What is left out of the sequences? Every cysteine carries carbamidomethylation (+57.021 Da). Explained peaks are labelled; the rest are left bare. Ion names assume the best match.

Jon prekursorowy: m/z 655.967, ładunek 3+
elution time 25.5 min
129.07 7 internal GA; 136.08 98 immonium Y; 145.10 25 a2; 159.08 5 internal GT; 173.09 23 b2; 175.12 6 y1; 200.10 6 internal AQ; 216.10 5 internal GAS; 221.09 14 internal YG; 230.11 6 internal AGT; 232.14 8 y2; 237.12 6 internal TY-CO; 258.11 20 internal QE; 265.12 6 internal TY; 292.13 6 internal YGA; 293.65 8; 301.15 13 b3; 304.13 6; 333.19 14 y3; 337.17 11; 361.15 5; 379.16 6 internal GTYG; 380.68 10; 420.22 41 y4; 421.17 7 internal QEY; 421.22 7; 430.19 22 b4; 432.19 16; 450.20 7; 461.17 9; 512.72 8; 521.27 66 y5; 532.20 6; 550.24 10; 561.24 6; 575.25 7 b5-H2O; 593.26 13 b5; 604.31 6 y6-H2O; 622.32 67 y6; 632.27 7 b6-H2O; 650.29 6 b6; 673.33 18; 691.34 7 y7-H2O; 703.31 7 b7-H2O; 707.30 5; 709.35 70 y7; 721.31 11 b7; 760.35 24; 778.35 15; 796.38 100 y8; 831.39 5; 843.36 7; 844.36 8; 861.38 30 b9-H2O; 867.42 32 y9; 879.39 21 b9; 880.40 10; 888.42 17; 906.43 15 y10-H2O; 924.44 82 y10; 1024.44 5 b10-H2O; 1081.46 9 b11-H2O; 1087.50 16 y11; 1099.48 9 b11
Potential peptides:
1) TAQEYGAGTYGASSTTSTGR 99%
Elemental formula: C80H124N24O34; Monoisotopic mass: 1964.8712 Da; Taxon: Homo sapiens; Measured neutral mass: 1964.879 Da; Order not shown by the fragments: T1-A2, G8-T9

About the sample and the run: The analysed material came from Homo sapiens. Peptides were fragmented with HCD.